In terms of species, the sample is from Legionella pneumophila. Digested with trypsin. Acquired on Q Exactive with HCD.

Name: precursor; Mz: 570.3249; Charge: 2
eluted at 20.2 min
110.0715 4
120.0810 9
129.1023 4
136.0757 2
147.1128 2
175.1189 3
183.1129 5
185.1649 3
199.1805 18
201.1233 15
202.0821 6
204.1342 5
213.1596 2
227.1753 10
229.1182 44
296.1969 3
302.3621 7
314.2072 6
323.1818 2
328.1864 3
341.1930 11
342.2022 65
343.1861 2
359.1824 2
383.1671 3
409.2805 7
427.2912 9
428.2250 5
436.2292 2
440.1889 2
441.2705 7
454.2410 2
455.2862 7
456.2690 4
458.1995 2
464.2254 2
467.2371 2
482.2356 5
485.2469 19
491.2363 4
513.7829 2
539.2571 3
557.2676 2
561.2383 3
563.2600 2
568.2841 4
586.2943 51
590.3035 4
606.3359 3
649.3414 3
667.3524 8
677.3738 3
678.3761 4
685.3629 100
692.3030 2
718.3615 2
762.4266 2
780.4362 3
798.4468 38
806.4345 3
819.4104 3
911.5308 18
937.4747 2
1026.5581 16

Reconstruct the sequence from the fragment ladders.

Neutral mass 1138.635 Da (precursor m/z 570.3249, 2+).

Start at 19.018 (water plus a proton) and follow the y series from the C-terminus:
y1 147.1128: +128.0950 = K
y2 204.1342: +57.0214 = G
y3 341.1930: +137.0588 = H
y4 428.2250: +87.0320 = S
y5 485.2469: +57.0219 = G
y6 586.2943: +101.0474 = T
y7 685.3629: +99.0686 = V
y8 798.4468: +113.0839 = L/I
y9 911.5308: +113.0840 = L/I
y10 1026.5581: +115.0273 = D
From the final y ion to the full peptide (MH+): 113.08 = L/I

b fragments, read from the N-terminus, starting with one proton (1.007):
b2 229.1182: +228.1109 = a gap consistent with D + L/I, or E + V, or M + P
b3 342.2022: +113.0840 = L/I
b4 455.2862: +113.0840 = L/I

The peptide that matches is IDLIVTGSHGK, with a calculated mass of 1138.635 Da. The steps do not tell L from I, so the letters chosen there are not shown by the ladders.

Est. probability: 0.99
Fragment matches:
* 685.3629 = y7
* 342.2022 = b3
* 586.2943 = y6
* 229.1182 = b2
* 798.4468 = y8
* 485.2469 = y5
* 911.5308 = y9
* 199.1805 = int. LI-CO
* 1026.5581 = y10
* 201.1233 = a2
* 341.1930 = y3
* 227.1753 = int. LI
* 427.2912 = a4
* 667.3524 = y7-H2O
* 441.2705 = int. DLIV
* 455.2862 = b4
* 314.2072 = a3
* 204.1342 = y2
* 428.2250 = y4
* 129.1023 = y1-H2O
* 568.2841 = y6-H2O
* 110.0715 = immonium H
* 456.2690 = y9²⁺
* 383.1671 = int. TGSH
* 185.1649 = int. IV-CO
* 780.4362 = y8-H2O
* 513.7829 = y10²⁺
* 213.1596 = int. IV
* 343.1861 = y7²⁺
* 467.2371 = y5-H2O
* 147.1128 = y1
* 323.1818 = y3-H2O